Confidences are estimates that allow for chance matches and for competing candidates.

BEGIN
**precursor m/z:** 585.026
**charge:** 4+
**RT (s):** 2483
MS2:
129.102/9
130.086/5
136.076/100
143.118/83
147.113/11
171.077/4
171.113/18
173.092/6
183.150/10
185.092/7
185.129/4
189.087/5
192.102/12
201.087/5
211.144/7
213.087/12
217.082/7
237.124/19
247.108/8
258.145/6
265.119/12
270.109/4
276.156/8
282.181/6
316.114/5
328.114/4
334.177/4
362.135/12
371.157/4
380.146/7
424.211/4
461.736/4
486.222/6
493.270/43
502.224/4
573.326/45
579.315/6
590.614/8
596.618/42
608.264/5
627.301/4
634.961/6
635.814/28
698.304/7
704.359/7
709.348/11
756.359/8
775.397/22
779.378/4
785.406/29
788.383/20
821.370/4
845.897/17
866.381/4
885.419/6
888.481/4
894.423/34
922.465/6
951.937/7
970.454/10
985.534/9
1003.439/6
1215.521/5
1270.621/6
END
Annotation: 129.102 = y1-H2O, 130.086 = y1-NH3, 136.076 = immonium Y, 143.118 = a2, 147.113 = y1, 171.113 = b2, 185.092 = int. DP-CO, 189.087 = int. TD-CO, 213.087 = int. DP, 217.082 = int. TD, 237.124 = int. YT-CO, 247.108 = int. YT-H2O, 258.145 = y2-H2O, 265.119 = int. YT, 270.109 = int. PDG, 276.156 = y2, 328.114 = int. DPD, 334.177 = b3, 362.135 = int. YTD-H2O, 371.157 = int. PDGT, 380.146 = int. YTD, 424.211 = y11³⁺, 461.736 = y8²⁺, 486.222 = int. PNHH, 573.326 = y5, 596.618 = y16³⁺, 627.301 = y11-NH3²⁺, 634.961 = y17³⁺, 635.814 = y11²⁺, 698.304 = int. PNHHPD, 709.348 = y12²⁺, 779.378 = y14-H2O²⁺, 785.406 = y7, 788.383 = y14²⁺, 845.897 = y15²⁺, 885.419 = y16-H2O²⁺, 894.423 = y16²⁺, 922.465 = y8, 951.937 = y17²⁺, 1270.621 = y11
Hits:
1. GLYTDPDGTFPNHHPDPTVEK (confidence 99%)
Monoisotopic mass: 2336.0709 Da
Explained intensity: 75%
Bond coverage: 13 of 20
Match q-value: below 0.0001
From protein: Phosphomannomutase / phosphoglucomutase (SMUL_2488, A0AA86DYX0)
Position in protein: 199-219
Order not fixed by the main ion series: G1-L2, G8-T9, P11-H13, P15-D16, P17-V19

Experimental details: Species in the dataset: Sulfurospirillum multivorans and Sulfurospirillum cavolei NBRC 109482. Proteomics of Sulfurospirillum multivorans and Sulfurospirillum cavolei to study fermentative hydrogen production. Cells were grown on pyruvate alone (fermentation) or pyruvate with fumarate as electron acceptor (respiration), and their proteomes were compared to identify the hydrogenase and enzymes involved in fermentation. Sample details: material: cells; extract: crude extract, short SDS gel cleanup. Digestion: trypsin. MS2 spectra: HCD, acquired on Orbitrap Fusion.